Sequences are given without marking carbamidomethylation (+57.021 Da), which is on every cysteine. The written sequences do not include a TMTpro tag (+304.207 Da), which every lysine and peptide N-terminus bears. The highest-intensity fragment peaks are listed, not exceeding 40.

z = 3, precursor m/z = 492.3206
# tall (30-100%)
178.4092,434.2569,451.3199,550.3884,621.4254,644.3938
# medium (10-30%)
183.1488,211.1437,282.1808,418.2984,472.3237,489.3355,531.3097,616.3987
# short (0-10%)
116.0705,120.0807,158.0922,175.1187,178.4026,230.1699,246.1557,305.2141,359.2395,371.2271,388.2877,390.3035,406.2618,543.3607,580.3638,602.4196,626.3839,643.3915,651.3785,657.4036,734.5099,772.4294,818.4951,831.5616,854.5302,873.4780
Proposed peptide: EPLPLAVK
How sure: confident, 99%
Modifications: only the fixed ones
Theoretical neutral mass: 1473.9416 Da
Explained intensity: 67%
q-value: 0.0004
Order taken from the database: none
Labelled peaks: y1 +K at 451.3199; y2 +V at 550.3884; y3 +A at 621.4254; y4 +L at 734.5099; y5 +P at 831.5616; b1 +E at 434.2569; b2 +P at 531.3097; b3 +L at 644.3938; b5 +PL at 854.5302; b3-H2O at 626.3839; a1 at 406.2618; a3 at 616.3987; internal PL-CO at 183.1488; internal PL at 211.1437; internal PLA at 282.1808; cleaved tag at 305.2141

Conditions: Species of origin: Homo sapiens. The enzyme used for digestion was trypsin. The spectra come from Orbitrap Fusion Lumos, and fragmentation was by HCD.